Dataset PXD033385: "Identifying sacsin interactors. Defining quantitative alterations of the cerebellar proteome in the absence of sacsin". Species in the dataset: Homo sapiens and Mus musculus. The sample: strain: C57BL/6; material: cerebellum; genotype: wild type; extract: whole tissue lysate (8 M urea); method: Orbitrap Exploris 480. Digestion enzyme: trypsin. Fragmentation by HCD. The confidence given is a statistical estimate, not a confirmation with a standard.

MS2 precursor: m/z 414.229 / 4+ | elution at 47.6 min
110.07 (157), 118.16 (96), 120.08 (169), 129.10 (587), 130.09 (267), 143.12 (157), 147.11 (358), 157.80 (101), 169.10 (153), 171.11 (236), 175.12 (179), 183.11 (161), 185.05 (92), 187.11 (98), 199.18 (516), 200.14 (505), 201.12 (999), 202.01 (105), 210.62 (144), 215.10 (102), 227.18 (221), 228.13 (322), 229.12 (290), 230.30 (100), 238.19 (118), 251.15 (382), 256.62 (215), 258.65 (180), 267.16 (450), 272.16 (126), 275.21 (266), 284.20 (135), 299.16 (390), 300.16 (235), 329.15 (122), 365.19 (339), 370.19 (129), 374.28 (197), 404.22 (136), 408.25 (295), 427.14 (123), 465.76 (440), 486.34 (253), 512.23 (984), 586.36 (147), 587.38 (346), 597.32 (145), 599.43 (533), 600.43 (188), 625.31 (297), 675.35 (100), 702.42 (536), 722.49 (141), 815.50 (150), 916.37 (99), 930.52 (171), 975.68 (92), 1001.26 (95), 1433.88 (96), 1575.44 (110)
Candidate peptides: {"LHNM[Oxidation]IVDLDNVVKK": "almost certain, 99%"}
PTMs: oxidation on M4
Molecular formula: C72H124N20O22S
Calculated monoisotopic mass: 1652.8920 Da
Explained intensity: 42%
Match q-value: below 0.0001
Measured neutral mass: 1652.887 Da
Assignments: 110.07: imm(H) | 129.10: y1-18 | 130.09: y1-17 | 147.11: y1 | 251.15: b2 | 256.62: b4^2+ | 275.21: y2 | 329.15: int DNV | 365.19: b3 | 374.28: y3 | 408.25: y7^2+ | 465.76: y8^2+ | 512.23: b4 | 587.38: y5 | 597.32: a5 | 625.31: b5 | 702.42: y6 | 815.50: y7 | 930.52: y8